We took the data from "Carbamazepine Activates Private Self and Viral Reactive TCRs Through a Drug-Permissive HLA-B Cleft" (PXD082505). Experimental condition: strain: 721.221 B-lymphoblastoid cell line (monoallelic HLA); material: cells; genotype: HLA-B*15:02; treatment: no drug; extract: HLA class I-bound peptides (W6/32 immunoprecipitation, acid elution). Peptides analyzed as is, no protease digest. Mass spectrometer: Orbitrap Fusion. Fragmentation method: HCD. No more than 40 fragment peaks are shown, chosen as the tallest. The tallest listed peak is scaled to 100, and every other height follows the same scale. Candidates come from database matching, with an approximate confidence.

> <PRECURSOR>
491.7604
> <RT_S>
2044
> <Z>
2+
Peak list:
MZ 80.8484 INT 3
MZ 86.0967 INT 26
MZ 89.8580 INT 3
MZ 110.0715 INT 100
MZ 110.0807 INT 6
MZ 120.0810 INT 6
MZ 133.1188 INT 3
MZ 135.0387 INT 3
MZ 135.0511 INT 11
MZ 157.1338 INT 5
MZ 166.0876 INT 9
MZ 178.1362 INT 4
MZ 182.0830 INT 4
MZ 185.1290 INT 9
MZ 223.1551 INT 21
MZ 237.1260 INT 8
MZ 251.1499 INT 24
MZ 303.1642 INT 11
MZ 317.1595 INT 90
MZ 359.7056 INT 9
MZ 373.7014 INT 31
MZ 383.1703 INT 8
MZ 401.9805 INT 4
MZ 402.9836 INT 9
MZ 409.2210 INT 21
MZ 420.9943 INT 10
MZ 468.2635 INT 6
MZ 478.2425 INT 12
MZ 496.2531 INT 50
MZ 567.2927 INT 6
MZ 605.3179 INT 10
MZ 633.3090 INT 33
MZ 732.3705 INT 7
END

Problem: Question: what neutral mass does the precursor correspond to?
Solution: Result 981.506 Da; calc: (m/z − 1.00728) × 2.

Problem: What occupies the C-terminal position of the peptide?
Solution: F, that is, phenylalanine.

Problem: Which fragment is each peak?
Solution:
166.0876: y1 +F
237.1260: y2 +A
732.3705: y7
251.1499: b2 +HL
496.2531: b5 +SSA
633.3090: b6 +H
317.1595: b6 2+
373.7014: b7 2+ +L
409.2210: b8 2+ +A
478.2425: b5-H2O
223.1551: a2
605.3179: a6
157.1338: internal LA-CO
185.1290: internal LA
383.1703: internal SSAH
86.0967: imm L/I
110.0715: imm H
120.0810: imm F

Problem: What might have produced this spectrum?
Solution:
1. HLSSAHLAF: 95%

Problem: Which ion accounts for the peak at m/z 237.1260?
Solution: The ion observed at m/z 237.1260 is y2. It represents the last 2 residues (AF), charge 1+.

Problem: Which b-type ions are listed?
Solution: b2, b5, b6, b7 and b8.

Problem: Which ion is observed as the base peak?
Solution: What appears at m/z 110.0715 is imm H, namely the immonium ion of histidine.